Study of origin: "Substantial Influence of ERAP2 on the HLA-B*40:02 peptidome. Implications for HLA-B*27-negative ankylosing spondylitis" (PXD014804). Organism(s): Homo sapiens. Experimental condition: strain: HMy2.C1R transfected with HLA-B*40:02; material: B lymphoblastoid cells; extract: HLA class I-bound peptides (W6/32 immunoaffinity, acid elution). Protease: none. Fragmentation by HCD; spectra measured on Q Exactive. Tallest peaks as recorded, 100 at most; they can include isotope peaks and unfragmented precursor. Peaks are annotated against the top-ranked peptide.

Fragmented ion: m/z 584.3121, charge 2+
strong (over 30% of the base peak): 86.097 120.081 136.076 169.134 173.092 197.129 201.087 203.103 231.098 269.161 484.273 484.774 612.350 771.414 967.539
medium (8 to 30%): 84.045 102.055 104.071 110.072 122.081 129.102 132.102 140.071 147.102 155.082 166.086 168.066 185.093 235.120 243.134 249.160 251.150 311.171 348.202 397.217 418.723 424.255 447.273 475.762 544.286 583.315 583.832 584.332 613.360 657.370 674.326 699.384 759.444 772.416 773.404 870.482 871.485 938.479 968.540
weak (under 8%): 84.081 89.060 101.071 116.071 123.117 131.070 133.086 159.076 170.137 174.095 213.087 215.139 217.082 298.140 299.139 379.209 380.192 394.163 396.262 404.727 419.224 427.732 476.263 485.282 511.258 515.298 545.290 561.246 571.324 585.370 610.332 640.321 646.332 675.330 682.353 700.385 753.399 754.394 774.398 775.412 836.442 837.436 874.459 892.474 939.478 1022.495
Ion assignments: 132.102 y1; 269.161 y2; 397.217 y3; 544.286 y4; 657.370 y5; 870.482 y7; 967.539 y8; 484.273 y8++; 201.087 b2; 298.140 b3; 511.258 b5; 771.414 b7; 251.150 y2-H2O; 379.209 y3-H2O; 380.192 y3-NH3; 754.394 y6-NH3; 475.762 y8-NH3++; 753.399 b7-H2O; 173.092 a2; 169.134 internal-PV-CO; 197.129 internal-PV; 311.171 internal-PVN; 424.255 internal-PVNL; 571.324 internal-PVNLF; 699.384 internal-PVNLFQ; 84.045 Imm-E-H2O; 86.097 Imm-L/I; 101.071 Imm-Q; 102.055 Imm-E; 110.072 Imm-H; 120.081 Imm-F; 170.137 internal-PV-CO isotope; 174.095 a2 isotope; 476.263 y8-NH3++ isotope; 484.774 y8++ isotope; 545.290 y4 isotope; 700.385 internal-PVNLFQ isotope; 772.416 b7 isotope; 871.485 y7 isotope; 968.540 y8 isotope
Possible sequences:
1) AEPVNLFQHL (prob. 99%)
Mods: none
Molecular formula: C54H82N14O15
Precursor error: +1.1 ppm
Protein's organism: Homo sapiens
Neutral mass: 1166.610 Da
Order not shown by the fragments: A1-E2, V4-N5